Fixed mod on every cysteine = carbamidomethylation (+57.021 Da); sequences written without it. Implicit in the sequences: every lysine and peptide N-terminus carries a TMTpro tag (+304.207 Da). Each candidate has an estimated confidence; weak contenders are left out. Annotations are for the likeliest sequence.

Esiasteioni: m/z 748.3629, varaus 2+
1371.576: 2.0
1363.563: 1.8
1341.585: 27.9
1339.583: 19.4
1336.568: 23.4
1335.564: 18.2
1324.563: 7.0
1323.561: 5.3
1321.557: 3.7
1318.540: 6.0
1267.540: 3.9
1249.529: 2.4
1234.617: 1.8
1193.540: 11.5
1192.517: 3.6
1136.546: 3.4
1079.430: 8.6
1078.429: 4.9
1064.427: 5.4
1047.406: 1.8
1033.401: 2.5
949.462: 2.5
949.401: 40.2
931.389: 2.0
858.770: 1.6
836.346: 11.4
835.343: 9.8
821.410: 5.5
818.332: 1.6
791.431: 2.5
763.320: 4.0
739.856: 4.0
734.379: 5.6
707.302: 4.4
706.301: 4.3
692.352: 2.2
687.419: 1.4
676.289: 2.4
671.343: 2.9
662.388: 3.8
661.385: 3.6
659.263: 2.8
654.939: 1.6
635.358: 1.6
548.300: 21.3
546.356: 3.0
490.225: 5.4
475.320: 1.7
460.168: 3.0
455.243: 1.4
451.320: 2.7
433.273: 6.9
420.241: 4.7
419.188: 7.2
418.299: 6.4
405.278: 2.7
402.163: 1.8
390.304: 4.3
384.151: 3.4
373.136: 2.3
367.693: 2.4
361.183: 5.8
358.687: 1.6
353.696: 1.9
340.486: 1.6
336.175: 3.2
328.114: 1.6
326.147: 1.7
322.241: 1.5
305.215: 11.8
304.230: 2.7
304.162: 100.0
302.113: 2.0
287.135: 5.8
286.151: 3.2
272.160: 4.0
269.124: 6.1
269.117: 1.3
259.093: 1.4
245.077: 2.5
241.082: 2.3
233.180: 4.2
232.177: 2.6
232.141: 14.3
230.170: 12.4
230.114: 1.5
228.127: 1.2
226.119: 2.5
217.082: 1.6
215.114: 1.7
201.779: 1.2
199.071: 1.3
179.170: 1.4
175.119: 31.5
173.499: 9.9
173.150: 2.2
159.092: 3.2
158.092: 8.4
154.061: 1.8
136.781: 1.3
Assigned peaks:
- 175.12: y1
- 232.14: y2
- 361.18: y3
- 490.23: y4
- 706.30: y6
- 835.34: y7
- 1078.43: y10
- 418.30: b1
- 475.32: b2
- 546.36: b3
- 661.39: b4
- 158.09: y1-NH3
- 215.11: y2-NH3
- 390.30: a1
- 739.86: precursor-NH3²⁺
- 305.22: tag ion
Candidates, best first:
  LGADESEEEGR 0.99
Modified residues: only the fixed ones
Molecular formula: C54[13C]7H99N15[15N]2O26
Precursor mass error: -0.7 ppm
Share of listed intensity explained: 19%
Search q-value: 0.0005
Organism: Rattus norvegicus
Residues whose order the peaks leave open: S6-E7

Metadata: Taxonomy: Rattus norvegicus. Experimental condition: material: whole brain. Proteolysis: trypsin. Mass spectrometer Orbitrap Fusion, fragmentation HCD.